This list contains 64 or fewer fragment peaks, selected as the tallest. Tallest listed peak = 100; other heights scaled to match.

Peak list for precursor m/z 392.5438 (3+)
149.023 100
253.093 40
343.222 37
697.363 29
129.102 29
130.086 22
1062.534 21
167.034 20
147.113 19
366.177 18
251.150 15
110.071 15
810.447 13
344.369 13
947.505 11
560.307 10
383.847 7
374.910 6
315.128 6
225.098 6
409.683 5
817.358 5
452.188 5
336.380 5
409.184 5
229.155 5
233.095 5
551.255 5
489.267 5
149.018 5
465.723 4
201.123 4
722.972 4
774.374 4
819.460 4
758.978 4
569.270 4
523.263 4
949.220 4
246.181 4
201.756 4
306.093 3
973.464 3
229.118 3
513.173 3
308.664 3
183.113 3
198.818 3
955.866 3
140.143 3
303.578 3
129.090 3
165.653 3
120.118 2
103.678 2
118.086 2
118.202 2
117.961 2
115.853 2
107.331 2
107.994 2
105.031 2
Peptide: LDHLHAENVK
Estimated probability: 99%
Modifications: none
Formula: C51H82N16O16
Calculated monoisotopic mass: 1174.6095 Da
Precursor error: +0.1 ppm
Share of listed intensity explained: 38%
Bond coverage: 8 of 9
Protein: FERM domain-containing protein (A0A913X903)
Position in protein: 529-538
Protein's organism: Exaiptasia diaphana
Precursor neutral mass: 1174.610 Da
Ions assigned: y1 147.11, y2 246.18, y4 489.27, y5 560.31, y6 697.36, y7 810.45, y8 947.51, y9 1062.53, b2 229.12, b3 366.18, b5++ 308.66, b8++ 465.72, y1-H2O 129.10, y1-NH3 130.09, y2-NH3 229.16, a2 201.12, AEN internal 315.13, HAEN internal 452.19, H immonium 110.07

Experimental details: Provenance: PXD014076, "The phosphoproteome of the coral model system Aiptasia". Origin (species): Exaiptasia diaphana. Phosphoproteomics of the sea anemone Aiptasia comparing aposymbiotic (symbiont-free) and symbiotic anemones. The sample: material: whole anemones; extract: TiO2 phosphopeptide enrichment after high pH fractionation. Proteins were cut into peptides with trypsin. Processing: isotope clusters collapsed and converted to charge 1; other peaks left as measured.